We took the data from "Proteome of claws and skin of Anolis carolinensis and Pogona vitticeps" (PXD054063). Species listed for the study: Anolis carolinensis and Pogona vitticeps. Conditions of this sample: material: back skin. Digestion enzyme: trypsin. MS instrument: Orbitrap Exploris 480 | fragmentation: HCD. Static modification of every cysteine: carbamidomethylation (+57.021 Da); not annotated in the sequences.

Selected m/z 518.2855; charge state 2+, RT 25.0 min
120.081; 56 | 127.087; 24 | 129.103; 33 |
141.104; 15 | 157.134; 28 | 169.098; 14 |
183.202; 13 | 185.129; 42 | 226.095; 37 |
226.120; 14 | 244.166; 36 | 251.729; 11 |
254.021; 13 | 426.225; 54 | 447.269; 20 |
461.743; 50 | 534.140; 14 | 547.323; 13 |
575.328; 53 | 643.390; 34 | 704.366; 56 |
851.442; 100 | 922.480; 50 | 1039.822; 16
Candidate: LAFEQSRGK
P(correct): 99%
Modifications: none
Calculated mass: 1034.5509 Da
Mass error: +5.4 ppm
Matched intensity: 68%
Backbone bonds with an ion: 5 of 8
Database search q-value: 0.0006
Observed mass: 1034.556 Da
Matched peaks:
447.27  y4
575.33  y5
704.37  y6
851.44  y7
426.23  y7++
922.48  y8
461.74  y8++
185.13  b2
129.10  y1-H2O
157.13  a2
120.08  immonium F